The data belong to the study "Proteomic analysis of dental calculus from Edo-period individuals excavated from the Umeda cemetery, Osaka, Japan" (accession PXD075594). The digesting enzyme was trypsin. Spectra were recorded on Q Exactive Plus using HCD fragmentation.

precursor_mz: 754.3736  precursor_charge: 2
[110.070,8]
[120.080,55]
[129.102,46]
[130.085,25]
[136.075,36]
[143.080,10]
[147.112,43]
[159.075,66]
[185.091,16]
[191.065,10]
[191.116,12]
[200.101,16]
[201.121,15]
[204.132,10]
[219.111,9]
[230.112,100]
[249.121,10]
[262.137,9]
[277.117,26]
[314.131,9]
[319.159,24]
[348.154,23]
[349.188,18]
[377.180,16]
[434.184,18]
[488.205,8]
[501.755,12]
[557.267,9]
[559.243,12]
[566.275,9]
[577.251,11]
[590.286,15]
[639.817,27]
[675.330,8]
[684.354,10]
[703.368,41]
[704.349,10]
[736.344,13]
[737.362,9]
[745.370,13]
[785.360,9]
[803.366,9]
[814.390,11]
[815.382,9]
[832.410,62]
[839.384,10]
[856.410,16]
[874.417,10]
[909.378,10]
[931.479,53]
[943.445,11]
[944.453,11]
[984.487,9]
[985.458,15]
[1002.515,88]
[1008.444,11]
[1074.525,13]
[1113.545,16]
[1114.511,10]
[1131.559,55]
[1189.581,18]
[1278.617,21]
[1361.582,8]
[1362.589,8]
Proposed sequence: TGAFEAVELRDGDK
Conf.: confident, 99%
Mods: none
Chemical formula: C64H102N18O24
Mass error: +0.8 ppm
Matched intensity: 74%
Backbone bonds with an ion: 12 of 13
Neutral mass: 1506.733 Da
Specificity: one end was not made by the enzyme
Annotation:
120.080: imm(F)
129.102: y1-H2O
130.085: y1-NH3
147.112: y1
159.075: b2
191.116: int(AF-CO)
219.111: int(AF)
230.112: b3
249.121: int(FE-CO)
262.137: y2
277.117: int(FE)
319.159: y3
348.154: int(AFE)
349.188: a4
377.180: b4
434.184: y4
488.205: b5-H2O
501.755: y9²⁺
559.243: b6-H2O
566.275: y10²⁺
577.251: b6
590.286: y5
639.817: y11²⁺
675.330: y12²⁺
703.368: y6
745.370: p-H2O²⁺
814.390: y7-H2O
815.382: y7-NH3
832.410: y7
931.479: y8
1002.515: y9
1113.545: y10-H2O
1131.559: y10
1189.581: b11
1278.617: y11